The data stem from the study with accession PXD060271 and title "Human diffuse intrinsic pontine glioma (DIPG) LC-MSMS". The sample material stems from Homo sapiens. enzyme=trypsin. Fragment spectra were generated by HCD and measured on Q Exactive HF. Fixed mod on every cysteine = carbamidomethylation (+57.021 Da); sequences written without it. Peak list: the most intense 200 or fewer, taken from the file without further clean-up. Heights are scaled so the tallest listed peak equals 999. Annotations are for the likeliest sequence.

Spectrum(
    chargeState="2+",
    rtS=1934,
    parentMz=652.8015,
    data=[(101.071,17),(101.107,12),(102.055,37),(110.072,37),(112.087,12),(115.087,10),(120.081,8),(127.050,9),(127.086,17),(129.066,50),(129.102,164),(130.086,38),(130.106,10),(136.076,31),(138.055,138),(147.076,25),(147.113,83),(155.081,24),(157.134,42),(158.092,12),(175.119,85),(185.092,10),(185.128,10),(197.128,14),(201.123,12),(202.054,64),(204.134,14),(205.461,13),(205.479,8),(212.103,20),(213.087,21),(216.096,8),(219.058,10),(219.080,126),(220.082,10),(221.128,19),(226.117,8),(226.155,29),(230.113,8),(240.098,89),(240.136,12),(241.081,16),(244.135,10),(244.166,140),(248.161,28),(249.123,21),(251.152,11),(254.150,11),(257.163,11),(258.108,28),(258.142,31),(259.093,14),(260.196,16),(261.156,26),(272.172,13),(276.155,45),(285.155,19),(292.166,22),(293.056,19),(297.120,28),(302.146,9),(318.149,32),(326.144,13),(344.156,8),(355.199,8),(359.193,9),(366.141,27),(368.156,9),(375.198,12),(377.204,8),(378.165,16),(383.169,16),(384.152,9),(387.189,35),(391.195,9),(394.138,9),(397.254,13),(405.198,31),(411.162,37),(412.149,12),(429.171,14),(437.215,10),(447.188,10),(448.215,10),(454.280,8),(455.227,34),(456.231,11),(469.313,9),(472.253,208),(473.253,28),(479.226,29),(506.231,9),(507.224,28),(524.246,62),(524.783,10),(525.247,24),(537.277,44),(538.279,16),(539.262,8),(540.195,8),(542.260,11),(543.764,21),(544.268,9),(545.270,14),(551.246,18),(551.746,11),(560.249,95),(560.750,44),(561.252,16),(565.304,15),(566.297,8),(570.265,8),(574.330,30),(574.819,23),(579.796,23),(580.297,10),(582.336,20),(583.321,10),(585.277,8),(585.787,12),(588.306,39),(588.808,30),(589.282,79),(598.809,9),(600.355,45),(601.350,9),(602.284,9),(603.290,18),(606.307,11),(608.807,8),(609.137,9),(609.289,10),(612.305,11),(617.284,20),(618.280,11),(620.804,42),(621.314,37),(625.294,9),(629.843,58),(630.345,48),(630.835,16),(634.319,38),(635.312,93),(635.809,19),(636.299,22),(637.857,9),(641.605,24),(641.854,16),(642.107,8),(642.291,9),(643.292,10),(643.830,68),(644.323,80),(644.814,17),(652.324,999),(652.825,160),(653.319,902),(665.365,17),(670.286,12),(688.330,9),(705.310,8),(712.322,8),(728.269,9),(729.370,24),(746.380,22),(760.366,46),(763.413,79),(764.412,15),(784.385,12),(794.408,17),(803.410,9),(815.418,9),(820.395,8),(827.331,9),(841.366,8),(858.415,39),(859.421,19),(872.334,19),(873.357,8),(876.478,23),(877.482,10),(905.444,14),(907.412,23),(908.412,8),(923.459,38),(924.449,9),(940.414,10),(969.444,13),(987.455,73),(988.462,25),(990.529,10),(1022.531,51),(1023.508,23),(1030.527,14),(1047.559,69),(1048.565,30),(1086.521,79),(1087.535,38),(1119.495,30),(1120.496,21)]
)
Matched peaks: y1-H2O+ 129.10; b2+ 219.08; y1+ 147.11; y9+ 1086.52; y8+ 987.46; y9-CH4SO+ 1022.53; precursor-CH4SO++ 620.80; y7+ 858.42; y1-NH3+ 130.09; y8-CH4SO+ 923.46; imm E 102.06; imm H 110.07; b3+ 318.15; y8+ isotope 988.46; b2-CH4SO+ 155.08; y6+ 729.37; y9++ 543.76; y10++ 617.28; y5+ 582.34; y7+ isotope 859.42; imm Q 101.07; y2+ 260.20; y5-NH3+ 565.30; y3+ 397.25; y8-H2O+ 969.44; imm K 101.11; b3-CH4SO+ 254.15; b2+ isotope 220.08; b4+ 447.19; y1-H2O+ isotope 130.11; y9++ isotope 544.27; y4+ 454.28
Rank 1: AM[Oxidation]VEEM[Oxidation]QGHLK
Assignment confidence: confident, 99%
Also possible: nothing close
Theoretical neutral mass: 1303.5901 Da
Precursor error: -1.2 ppm
Explained intensity: 16%
Backbone bonds with an ion: 10 of 10
Protein match: Transducin beta-like protein 2 (TBL2, Q9Y4P3)
Neutral mass: 1303.588 Da